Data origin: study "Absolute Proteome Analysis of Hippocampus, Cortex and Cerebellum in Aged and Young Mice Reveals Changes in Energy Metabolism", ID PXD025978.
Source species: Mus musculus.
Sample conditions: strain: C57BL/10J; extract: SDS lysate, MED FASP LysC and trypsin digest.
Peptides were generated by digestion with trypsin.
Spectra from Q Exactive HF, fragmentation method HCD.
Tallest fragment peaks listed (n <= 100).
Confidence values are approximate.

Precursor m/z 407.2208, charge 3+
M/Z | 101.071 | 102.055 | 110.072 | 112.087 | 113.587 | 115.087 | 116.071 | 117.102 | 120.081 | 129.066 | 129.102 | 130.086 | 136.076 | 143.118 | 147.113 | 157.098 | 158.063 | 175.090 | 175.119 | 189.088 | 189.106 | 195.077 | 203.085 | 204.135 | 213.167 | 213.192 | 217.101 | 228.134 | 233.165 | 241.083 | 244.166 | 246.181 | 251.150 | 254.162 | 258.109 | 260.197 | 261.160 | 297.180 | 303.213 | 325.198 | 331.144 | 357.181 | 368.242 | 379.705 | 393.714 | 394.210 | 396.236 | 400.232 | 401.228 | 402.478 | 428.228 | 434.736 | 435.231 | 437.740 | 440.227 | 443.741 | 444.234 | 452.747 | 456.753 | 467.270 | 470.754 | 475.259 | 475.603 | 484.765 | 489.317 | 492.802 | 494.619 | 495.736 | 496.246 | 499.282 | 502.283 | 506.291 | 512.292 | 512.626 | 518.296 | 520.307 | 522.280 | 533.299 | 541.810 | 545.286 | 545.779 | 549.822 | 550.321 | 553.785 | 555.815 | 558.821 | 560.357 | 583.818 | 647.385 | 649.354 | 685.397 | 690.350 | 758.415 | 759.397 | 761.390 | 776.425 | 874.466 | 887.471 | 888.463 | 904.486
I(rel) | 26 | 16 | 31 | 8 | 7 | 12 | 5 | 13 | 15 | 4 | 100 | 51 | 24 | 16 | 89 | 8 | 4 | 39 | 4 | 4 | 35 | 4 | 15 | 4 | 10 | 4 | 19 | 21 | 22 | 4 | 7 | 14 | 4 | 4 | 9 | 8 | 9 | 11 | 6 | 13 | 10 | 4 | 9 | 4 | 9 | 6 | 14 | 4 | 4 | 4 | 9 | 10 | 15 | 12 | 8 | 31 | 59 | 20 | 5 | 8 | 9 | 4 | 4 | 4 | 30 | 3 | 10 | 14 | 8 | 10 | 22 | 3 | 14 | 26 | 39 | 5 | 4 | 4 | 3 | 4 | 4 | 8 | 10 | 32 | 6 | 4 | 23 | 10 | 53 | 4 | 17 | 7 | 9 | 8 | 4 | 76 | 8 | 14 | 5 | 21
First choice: LCVQESASVRK, probability 0.99
Mods: none | Monoisotopic mass: 1218.6391 Da | Bond coverage: 9 of 10 | From protein: Inositol 1,4,5-trisphosphate-gated calcium channel ITPR1 (Itpr1, P11881) | Location: 1186-1196 | Species: Mus musculus | Measured neutral mass: 1218.641 Da | Order not fixed by the main ion series: S8-V9
Ions assigned: 129.102 is y1-H2O, 147.113 is y1, 776.425 is y7, 444.234 is b4, 647.385 is y6, 130.086 is y1-NH3, 175.090 is int(CV-CO), 189.106 is a2, 553.785 is y10^2+, 443.741 is y8-H2O^2+, 489.317 is y4, 101.071 is immonium Q, 560.357 is y5, 502.283 is y9^2+, 228.134 is int(VQ), 904.486 is y8, 452.747 is y8^2+, 217.101 is b2, 102.055 is immonium E, 203.085 is int(CV), 887.471 is y8-NH3, 331.144 is int(CVQ), 258.109 is int(QE), 758.415 is y7-H2O, 112.087 is immonium R-NH3, 759.397 is y7-NH3, 303.213 is y2, 357.181 is int(VQE)